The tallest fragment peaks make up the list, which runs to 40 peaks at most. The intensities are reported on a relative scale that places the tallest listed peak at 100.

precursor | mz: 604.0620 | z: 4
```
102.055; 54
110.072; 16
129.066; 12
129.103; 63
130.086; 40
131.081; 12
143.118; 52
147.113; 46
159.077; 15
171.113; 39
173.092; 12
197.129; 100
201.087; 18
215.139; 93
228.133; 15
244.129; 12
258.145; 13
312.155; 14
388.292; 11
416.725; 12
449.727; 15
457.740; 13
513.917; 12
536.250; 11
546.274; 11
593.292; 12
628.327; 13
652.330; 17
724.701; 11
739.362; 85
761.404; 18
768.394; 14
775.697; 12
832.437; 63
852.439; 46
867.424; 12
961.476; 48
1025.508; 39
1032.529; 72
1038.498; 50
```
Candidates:
  ELSAERPLNEQIAEAEEDKIK via the M+1 peak (strong)
Modifications: none
Cleavages seen: 7 of 20
Protein: Secretogranin-3 (SCG3, Q8WXD2)
Precursor neutral mass: 2412.219 Da (M+1 peak)
Stretches of unproven order: E1-E5, R6-I12, E16-D18, K19-I20
Ions assigned:
| m/z | ion |
|---|---|
| 215.139 | a2 |
| 1032.529 | y9 |
| 832.437 | y7 |
| 129.103 | y1-H2O |
| 102.055 | a1 |
| 961.476 | y8 |
| 147.113 | y1 |
| 130.086 | y1-NH3 |
| 761.404 | y6 |
| 312.155 | b3-H2O |
| 628.327 | y16³⁺ |
| 416.725 | y7²⁺ |
| 388.292 | y3 |

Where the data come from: Organism(s): Homo sapiens. Sample conditions: material: cerebrospinal fluid; method: label-free nanoLC-MS/MS, Q Exactive DDA Top12. Note that fragmentation was by HCD.